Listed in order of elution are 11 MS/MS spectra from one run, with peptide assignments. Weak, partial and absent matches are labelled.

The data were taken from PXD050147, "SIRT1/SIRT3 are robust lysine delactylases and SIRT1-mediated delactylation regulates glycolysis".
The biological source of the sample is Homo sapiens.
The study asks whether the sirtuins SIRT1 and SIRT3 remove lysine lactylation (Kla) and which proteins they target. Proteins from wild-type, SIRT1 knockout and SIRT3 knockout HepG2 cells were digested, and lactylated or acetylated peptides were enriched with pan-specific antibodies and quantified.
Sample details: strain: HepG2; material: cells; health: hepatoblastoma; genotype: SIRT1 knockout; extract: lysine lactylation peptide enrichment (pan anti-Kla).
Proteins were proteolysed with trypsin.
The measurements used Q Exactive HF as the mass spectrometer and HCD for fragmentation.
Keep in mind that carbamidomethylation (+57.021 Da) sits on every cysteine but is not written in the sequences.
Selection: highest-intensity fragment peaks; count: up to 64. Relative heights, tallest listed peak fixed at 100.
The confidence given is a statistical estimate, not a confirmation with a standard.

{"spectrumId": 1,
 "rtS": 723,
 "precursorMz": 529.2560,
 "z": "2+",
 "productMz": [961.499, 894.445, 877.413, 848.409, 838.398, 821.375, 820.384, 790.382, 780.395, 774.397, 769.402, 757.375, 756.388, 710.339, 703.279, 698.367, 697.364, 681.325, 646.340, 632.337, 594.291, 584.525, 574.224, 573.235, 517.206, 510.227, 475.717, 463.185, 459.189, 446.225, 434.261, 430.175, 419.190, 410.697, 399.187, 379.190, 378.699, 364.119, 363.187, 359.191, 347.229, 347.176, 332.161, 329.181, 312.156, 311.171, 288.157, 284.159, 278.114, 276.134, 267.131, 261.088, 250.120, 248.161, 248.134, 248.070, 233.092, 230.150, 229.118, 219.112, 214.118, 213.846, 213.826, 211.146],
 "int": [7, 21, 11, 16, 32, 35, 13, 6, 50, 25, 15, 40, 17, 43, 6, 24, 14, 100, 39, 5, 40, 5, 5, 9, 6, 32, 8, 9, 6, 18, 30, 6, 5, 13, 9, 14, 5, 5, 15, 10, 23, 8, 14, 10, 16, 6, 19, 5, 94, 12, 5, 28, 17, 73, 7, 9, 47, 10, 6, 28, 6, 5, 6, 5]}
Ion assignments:
| m/z | ion |
|---|---|
| 681.33 | y5 |
| 278.11 | b2 |
| 780.40 | y6 |
| 594.29 | y4 |
| 434.26 | y3 |
| 261.09 | b2-NH3 |
| 347.23 | y2 |
| 894.45 | y7 |
| 250.12 | a2 |
| 332.16 | y5-H2O^2 |
| 877.41 | y7-NH3 |
Best hit: YNVSCSK(lac)K
Certainty: leaning
Competing matches: YNVSCSKK(lac) [doubtful]
Protein: Polyhomeotic-like protein 3 (PHC3, Q8NDX5)
Protein positions: 812-819
Precursor neutral mass: 1056.497 Da

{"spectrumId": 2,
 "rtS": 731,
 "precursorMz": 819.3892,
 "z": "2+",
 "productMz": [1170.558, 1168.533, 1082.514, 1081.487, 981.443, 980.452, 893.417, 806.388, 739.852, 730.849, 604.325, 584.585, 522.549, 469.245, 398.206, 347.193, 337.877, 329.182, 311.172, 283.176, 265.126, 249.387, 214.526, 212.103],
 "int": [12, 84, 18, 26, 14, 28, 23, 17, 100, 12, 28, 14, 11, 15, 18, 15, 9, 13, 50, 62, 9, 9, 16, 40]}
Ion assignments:
| m/z | ion |
|---|---|
| 739.85 | y15^2 |
| 1168.53 | y11 |
| 311.17 | internal PGGV |
| 212.10 | internal PGG |
| 980.45 | y9 |
| 604.33 | y5 |
| 1081.49 | y10 |
| 893.42 | y8 |
| 398.21 | internal PGGVS |
| 806.39 | y7 |
| 347.19 | y3 |
| 469.25 | b6 |
| 329.18 | y3-H2O |
| 730.85 | y15-H2O^2 |
Best hit: ASPGGVSTSSSDGK(lac)AEK isolated at M+1
Certainty: fairly confident
Competing matches: nothing close
Modifications: lactylation on K14
Cleavages seen: 8 of 16
Protein: Atrophin-1 (ATN1, P54259)
Protein positions: 33-49
Precursor neutral mass: 1636.764 Da (M+1 peak)
Order taken from the database: A1-S2, P3-V6, S11-D12, G13-K14, A15-K17

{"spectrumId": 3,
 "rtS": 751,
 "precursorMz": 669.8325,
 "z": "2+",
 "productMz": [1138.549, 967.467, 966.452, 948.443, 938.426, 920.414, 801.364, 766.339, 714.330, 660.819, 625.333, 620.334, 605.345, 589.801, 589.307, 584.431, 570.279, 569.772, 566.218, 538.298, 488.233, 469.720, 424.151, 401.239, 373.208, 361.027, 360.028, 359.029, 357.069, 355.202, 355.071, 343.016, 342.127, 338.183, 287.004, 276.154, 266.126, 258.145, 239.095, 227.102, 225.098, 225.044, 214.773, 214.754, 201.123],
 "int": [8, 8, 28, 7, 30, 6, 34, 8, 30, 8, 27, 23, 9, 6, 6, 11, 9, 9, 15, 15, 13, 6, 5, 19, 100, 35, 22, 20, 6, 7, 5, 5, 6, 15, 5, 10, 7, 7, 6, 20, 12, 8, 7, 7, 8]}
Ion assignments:
| m/z | ion |
|---|---|
| 373.21 | y3 |
| 801.36 | y7 |
| 938.43 | y8 |
| 714.33 | y6 |
| 966.45 | b8 |
| 625.33 | b5 |
| 227.10 | internal PE |
| 401.24 | b3 |
| 538.30 | b4 |
| 338.18 | internal K(lac)H |
| 488.23 | y4 |
| 225.10 | internal HS |
| 276.15 | y2 |
| 570.28 | y9^2 isotope |
| 569.77 | y9^2 |
| 201.12 | b2 |
| 1138.55 | y9 |
| 660.82 | parent-H2O^2 |
| 258.15 | y2-H2O |
| 948.44 | b8-H2O |
| 355.20 | y3-H2O |
| 920.41 | y8-H2O |
| 469.72 | y8^2 |
| 342.13 | internal PED |
Best hit: SLK(lac)HSPEDPEK
Certainty: leaning
Competing matches: nothing close
Precursor neutral mass: 1337.650 Da

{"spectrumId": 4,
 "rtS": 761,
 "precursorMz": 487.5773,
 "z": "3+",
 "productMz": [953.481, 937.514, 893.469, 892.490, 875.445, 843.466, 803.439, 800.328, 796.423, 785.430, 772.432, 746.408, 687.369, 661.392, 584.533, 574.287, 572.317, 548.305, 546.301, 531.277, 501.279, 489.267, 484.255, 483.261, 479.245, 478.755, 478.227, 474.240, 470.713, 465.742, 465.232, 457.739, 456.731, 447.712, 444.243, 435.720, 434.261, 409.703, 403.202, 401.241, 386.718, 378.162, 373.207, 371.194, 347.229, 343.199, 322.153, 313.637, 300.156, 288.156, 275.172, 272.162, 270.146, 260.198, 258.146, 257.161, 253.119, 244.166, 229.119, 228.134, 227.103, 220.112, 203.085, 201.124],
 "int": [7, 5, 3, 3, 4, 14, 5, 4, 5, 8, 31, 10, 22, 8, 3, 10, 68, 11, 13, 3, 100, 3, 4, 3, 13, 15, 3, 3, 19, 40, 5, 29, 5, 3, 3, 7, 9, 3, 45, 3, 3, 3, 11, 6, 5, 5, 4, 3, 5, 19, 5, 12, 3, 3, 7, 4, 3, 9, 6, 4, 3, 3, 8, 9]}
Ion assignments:
| m/z | ion |
|---|---|
| 772.43 | y6-H2O |
| 548.31 | y4 |
| 434.26 | y3 |
| 661.39 | y5 |
| 953.48 | y7 |
| 347.23 | y2 |
| 800.33 | b7 |
| 386.72 | y6-H2O^2 |
| 531.28 | y4-NH3 |
Best hit: GQGHQYELNSK(lac)K
Certainty: doubtful
Competing matches: GQGHQYELNSKK(lac) [doubtful]
Precursor neutral mass: 1459.710 Da

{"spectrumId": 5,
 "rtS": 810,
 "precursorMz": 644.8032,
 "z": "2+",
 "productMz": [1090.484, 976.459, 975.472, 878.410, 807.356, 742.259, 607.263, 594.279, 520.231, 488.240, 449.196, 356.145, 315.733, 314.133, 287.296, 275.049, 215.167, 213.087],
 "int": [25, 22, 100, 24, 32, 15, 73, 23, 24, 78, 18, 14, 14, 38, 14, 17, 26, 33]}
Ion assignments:
| m/z | ion |
|---|---|
| 975.47 | y9 |
| 488.24 | y9^2 |
| 607.26 | y6 |
| 314.13 | b3 |
| 213.09 | internal PD |
| 1090.48 | y10 |
| 520.23 | y5 |
| 878.41 | y8 |
| 594.28 | y11^2 |
| 449.20 | y4 |
Best hit: TPDPAK(lac)SAGGCR
Certainty: fairly confident
Competing matches: nothing close
Modifications: lactylation on K6
Cleavages seen: 7 of 11
Protein: UPF0690 protein C1orf52 (C1orf52, Q8N6N3)
Protein positions: 38-49
Precursor neutral mass: 1287.592 Da
Order taken from the database: A5-K6, G9-R12

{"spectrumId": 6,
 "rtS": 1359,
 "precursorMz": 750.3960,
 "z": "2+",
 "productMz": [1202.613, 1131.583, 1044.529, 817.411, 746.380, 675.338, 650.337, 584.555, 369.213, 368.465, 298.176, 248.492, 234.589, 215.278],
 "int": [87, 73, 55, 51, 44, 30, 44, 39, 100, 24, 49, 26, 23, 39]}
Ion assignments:
| m/z | ion |
|---|---|
| 369.21 | b3 |
| 1202.61 | y14 |
| 1131.58 | y13 |
| 1044.53 | y12 |
| 817.41 | y9 |
| 298.18 | b2 |
| 650.34 | y15^2 |
| 746.38 | y8 |
| 675.34 | y7 |
Best hit: K(lac)PASGGLAASSSAPAR
Certainty: tentative
Competing matches: nothing close
Precursor neutral mass: 1498.777 Da

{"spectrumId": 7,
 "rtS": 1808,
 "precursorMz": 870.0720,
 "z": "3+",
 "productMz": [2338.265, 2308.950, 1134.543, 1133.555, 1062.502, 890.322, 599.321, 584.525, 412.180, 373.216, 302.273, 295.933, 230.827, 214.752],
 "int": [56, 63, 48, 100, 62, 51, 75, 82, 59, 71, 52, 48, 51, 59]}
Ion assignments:
| m/z | ion |
|---|---|
| 1133.56 | y11 |
| 599.32 | y5 |
| 373.22 | y3 |
| 1062.50 | y10 |
| 412.18 | b4-H2O |
| 890.32 | b8 |
Best hit: EDKGEDSEPVTSK(lac)ASSTSTPEPTR isolated at M+1
Certainty: tentative
Competing matches: nothing close
Precursor neutral mass: 2607.194 Da (M+1 peak)

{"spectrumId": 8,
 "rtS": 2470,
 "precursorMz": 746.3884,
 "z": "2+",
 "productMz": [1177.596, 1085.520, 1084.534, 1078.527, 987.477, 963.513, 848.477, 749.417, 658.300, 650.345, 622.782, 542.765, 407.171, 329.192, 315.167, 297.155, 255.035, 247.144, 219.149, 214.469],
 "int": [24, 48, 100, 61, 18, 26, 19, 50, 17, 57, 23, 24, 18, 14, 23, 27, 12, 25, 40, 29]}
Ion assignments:
| m/z | ion |
|---|---|
| 1078.53 | y9 |
| 650.35 | y5 |
| 749.42 | y6 |
| 297.16 | b3-H2O |
| 963.51 | y8 |
| 1177.60 | y10 |
| 315.17 | b3 |
| 848.48 | y7 |
Best hit: VSQVDDVVSSK(lac)TR
Certainty: fairly confident
Competing matches: nothing close
Modifications: lactylation on K11
Cleavages seen: 6 of 12
Protein: Protein ELYS (AHCTF1, Q8WYP5)
Protein positions: 1728-1740
Precursor neutral mass: 1490.762 Da
Order taken from the database: V1-Q3, S9-R13

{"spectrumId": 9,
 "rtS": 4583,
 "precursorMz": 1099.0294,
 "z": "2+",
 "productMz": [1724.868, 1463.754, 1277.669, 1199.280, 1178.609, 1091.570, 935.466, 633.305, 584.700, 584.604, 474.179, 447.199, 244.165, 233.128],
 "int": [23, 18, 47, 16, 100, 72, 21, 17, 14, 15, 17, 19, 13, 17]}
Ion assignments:
| m/z | ion |
|---|---|
| 1178.61 | y10 |
| 1091.57 | y9 |
| 1277.67 | y11 |
| 447.20 | internal PYW |
| 1463.75 | y12 |
| 474.18 | b5 |
| 633.31 | internal PYWVS |
| 244.17 | y2 |
Best hit: AAEDSPYWVSPAYSK(lac)TQPK
Certainty: tentative
Competing matches: nothing close
Precursor neutral mass: 2196.044 Da

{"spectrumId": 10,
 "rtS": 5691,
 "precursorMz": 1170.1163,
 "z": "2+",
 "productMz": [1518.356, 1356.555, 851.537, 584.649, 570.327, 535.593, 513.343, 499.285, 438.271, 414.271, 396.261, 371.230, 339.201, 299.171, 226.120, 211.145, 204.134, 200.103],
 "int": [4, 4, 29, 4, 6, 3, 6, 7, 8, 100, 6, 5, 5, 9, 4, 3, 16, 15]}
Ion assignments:
| m/z | ion |
|---|---|
| 414.27 | y4 |
| 851.54 | y8 |
| 204.13 | y2 |
| 200.10 | b2 |
| 299.17 | b3 |
| 438.27 | internal PQLV |
| 499.29 | b4 |
| 396.26 | y4-H2O |
| 570.33 | b5 |
| 513.34 | y5 |
| 371.23 | internal VK(lac)A |
| 339.20 | internal IPQ |
| 226.12 | internal PQ |
| 211.15 | internal IP |
Best hit: AQVK(lac)ATNESEDEIPQLVPIGK isolated at M+1
Certainty: tentative
Competing matches: nothing close
Precursor neutral mass: 2338.218 Da (M+1 peak)

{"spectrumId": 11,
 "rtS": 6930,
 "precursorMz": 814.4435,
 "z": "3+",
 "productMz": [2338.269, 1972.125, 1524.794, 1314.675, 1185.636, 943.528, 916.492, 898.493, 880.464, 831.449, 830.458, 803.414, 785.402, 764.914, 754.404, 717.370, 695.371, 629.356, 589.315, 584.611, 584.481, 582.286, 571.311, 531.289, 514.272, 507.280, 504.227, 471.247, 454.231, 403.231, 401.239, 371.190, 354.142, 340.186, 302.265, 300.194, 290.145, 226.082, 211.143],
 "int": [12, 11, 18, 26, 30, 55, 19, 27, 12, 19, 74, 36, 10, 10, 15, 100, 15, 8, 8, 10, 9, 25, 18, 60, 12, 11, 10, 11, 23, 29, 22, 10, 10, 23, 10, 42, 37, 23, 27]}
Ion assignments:
| m/z | ion |
|---|---|
| 717.37 | y5 |
| 830.46 | y6 |
| 531.29 | y4 |
| 943.53 | y7 |
| 300.19 | b2 |
| 290.15 | y2 |
| 803.41 | b7 |
| 1185.64 | y9 |
| 403.23 | y3 |
| 211.14 | internal LP |
| 898.49 | b8-H2O |
| 1314.68 | y10 |
| 582.29 | internal PIENQ |
| 340.19 | internal PIE |
| 454.23 | internal PIEN |
| 401.24 | b3 |
| 916.49 | b8 |
| 1524.79 | y12 |
| 571.31 | b5-H2O |
| 695.37 | internal PIENQL |
| 754.40 | y12-NH3^2 |
| 514.27 | y4-NH3 |
| 507.28 | b9^2 |
| 471.25 | b4-NH3 |
| 785.40 | b7-H2O |
| 589.32 | b5 |
Best hit: VK(lac)TSTVDLPIENQLLWQIDR isolated at M+1
Certainty: fairly confident
Competing matches: nothing close
Modifications: lactylation on K2
Cleavages seen: 14 of 19
Protein: Heat shock 70 kDa protein 4 (HSPA4, P34932)
Protein positions: 572-591
Precursor neutral mass: 2440.309 Da (M+1 peak)
Order taken from the database: V1-K2, S4-T5, V6-D7, N12-Q13, D19-R20